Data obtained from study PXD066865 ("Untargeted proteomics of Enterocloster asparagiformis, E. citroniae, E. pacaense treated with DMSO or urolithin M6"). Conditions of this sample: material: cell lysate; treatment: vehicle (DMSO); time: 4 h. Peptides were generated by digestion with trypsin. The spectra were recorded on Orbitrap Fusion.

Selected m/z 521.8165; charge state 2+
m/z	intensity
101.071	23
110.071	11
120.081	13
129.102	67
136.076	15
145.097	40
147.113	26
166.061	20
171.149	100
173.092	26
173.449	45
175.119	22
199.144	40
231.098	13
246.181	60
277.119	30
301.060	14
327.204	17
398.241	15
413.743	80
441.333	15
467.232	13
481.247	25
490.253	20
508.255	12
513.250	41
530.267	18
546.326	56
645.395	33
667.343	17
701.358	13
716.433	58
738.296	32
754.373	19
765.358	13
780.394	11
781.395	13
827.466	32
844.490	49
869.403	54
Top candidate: VVQAVGQLTK [confident]
PTMs: none
Precursor mass error: +0.2 ppm
Cleavages seen: 5 of 9
Neutral mass: 1041.618 Da
Residues whose order the peaks leave open: G6-T9
Interpreted peaks: a2 = 171.149, y8-H2O 2+ = 413.743, y1-H2O = 129.102, y7 = 716.433, y5 = 546.326, y8 = 844.490, b2 = 199.144, y6 = 645.395, y8-NH3 = 827.466, y1 = 147.113, Imm-Q = 101.071, b3 = 327.204, b4 = 398.241